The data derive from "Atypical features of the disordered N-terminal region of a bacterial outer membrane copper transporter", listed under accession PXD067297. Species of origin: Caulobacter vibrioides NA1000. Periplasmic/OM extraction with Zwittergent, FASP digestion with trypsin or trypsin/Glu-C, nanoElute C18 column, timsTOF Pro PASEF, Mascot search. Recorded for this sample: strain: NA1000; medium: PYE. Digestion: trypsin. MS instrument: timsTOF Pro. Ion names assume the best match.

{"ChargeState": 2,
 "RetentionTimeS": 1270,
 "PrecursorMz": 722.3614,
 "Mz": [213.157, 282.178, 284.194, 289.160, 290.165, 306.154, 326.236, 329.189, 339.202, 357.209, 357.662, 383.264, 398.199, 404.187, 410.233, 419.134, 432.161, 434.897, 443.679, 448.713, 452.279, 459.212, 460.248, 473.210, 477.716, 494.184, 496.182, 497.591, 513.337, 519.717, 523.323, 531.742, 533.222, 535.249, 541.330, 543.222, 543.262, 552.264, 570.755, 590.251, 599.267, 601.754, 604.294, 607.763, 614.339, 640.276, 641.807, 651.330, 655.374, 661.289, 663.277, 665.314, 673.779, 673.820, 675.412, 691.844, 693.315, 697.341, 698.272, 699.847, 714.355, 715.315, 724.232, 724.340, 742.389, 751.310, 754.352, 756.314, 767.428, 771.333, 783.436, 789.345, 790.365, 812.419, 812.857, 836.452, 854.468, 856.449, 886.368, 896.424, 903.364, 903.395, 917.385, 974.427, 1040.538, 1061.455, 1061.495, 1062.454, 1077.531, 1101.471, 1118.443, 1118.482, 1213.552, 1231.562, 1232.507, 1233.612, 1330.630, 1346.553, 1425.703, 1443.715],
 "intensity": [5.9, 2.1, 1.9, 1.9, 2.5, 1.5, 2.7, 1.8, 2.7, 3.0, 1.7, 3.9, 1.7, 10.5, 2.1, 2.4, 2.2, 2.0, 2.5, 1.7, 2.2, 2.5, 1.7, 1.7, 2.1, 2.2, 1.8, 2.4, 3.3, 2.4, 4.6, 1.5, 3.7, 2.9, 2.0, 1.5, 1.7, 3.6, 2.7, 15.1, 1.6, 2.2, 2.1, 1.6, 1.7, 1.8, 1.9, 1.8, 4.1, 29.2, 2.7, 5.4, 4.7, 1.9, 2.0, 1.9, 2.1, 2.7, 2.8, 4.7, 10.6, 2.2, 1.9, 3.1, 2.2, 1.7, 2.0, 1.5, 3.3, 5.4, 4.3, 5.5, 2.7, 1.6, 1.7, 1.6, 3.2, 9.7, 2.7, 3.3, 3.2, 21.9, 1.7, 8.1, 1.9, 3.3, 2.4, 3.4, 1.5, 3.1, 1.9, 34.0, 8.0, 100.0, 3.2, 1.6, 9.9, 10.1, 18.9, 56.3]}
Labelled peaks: 289.160 -> y2+, 404.187 -> y3+, 533.222 -> y4+, 590.251 -> y5+, 661.289 -> y6+, 789.345 -> y7+, 903.395 -> y8+, 974.427 -> y9+, 1061.455 -> y10+, 1118.482 -> y11+, 1231.562 -> y12+, 1330.630 -> y13+, 213.157 -> b2+, 383.264 -> b4+, 541.330 -> b6+, 655.374 -> b7+, 783.436 -> b8+, 854.468 -> b9+, 1040.538 -> b11+, 771.333 -> y7-H2O+, 886.368 -> y8-NH3+, 443.679 -> y8-NH3++, 1213.552 -> y12-H2O+, 607.763 -> y12-NH3++, 452.279 -> b5-H2O+, 523.323 -> b6-H2O+, 836.452 -> b9-H2O+, 513.337 -> a6+, 1443.715 -> parent+, 357.209 -> internal VLGS, 1062.454 -> y10+ M+1
Top hit: IVLGSANQAGEDNR
Probability correct: 99%
Formula: C58H98N20O23 | Theoretical neutral mass: 1442.7114 Da | Precursor mass error: -2.2 ppm | Cleavages seen: 12 of 13 | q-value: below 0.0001 | Observed mass: 1442.708 Da | Peptide ends: one end was not made by the enzyme